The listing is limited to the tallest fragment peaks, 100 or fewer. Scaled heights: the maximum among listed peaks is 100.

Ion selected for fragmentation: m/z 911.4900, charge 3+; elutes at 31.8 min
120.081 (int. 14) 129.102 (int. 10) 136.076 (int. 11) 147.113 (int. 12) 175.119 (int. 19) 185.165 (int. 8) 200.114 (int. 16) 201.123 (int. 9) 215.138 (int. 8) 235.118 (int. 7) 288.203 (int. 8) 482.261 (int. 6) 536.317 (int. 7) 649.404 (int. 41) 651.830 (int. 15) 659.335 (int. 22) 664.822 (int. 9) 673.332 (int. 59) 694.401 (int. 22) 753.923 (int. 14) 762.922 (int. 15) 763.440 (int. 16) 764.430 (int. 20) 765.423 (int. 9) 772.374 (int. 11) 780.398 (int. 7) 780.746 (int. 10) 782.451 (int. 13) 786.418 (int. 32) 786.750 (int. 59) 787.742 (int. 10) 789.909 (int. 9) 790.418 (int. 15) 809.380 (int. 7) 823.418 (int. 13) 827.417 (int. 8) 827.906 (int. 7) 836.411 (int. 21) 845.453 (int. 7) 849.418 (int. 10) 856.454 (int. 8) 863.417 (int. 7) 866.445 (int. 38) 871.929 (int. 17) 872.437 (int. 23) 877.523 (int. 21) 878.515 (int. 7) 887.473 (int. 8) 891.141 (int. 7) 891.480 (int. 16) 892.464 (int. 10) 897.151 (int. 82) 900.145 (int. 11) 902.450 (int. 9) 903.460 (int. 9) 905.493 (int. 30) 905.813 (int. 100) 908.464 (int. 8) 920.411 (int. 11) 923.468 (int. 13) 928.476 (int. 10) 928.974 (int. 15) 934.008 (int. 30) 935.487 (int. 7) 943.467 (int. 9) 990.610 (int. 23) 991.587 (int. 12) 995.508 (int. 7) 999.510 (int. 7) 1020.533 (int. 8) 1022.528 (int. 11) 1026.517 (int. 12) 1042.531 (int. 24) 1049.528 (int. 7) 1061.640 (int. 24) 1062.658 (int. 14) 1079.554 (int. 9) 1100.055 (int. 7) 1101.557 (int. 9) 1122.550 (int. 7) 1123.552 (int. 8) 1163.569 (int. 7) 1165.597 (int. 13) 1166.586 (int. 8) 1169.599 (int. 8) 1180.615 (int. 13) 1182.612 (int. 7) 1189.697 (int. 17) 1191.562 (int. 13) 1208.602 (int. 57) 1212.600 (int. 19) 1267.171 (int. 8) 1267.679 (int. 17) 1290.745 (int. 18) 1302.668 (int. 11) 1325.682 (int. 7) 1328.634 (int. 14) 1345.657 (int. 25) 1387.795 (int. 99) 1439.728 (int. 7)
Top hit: [Carbamyl]-RPVINAGDGVGEHPTQALLDIFTIR
Est. probability: 99%
Mods: carbamylation on the N-terminus; Elemental formula: C120H194N36O37; Monoisotopic mass: 2731.4406 Da; Intensity explained: 58%; From protein: Multifunctional protein CAD (CAD, P27708); Protein's organism: Homo sapiens; Neutral mass: 2731.448 Da; Order taken from the database: P2-A6, G7-D8, F22-T23
Interpreted peaks: [(120.081, "immonium F"), (175.119, "y1"), (200.114, "b1"), (215.138, "internal TI"), (235.118, "internal HP"), (288.203, "y2"), (536.317, "y4"), (649.404, "y5"), (664.822, "b13-NH3++"), (673.332, "b13++"), (694.401, "b6"), (753.923, "y13-H2O++"), (762.922, "y13++"), (764.430, "y6"), (772.374, "b15++"), (827.417, "b16-H2O++"), (827.906, "b16-NH3++"), (836.411, "b16++"), (849.418, "b8-NH3"), (863.417, "b17-NH3++"), (866.445, "b8"), (871.929, "b17++"), (872.437, "b17++ isotope"), (877.523, "y7"), (905.493, "y16++"), (905.813, "precursor-NH3+++"), (923.468, "b9"), (928.476, "b18++"), (928.974, "b18++ isotope"), (934.008, "y17++"), (990.610, "y8"), (1022.528, "b10"), (1042.531, "b20++"), (1061.640, "y9"), (1079.554, "b11"), (1189.697, "y10"), (1191.562, "b12-NH3"), (1208.602, "b12"), (1267.171, "y24++"), (1267.679, "y24++ isotope"), (1290.745, "y11"), (1328.634, "b13-NH3"), (1345.657, "b13"), (1387.795, "y12")]

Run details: The biological source of the sample is Homo sapiens. Experimental condition: run type: fraction series; strain: HEK293; material: cells; fraction: 06. Digestion was done with trypsin. Method used for fragmentation: HCD.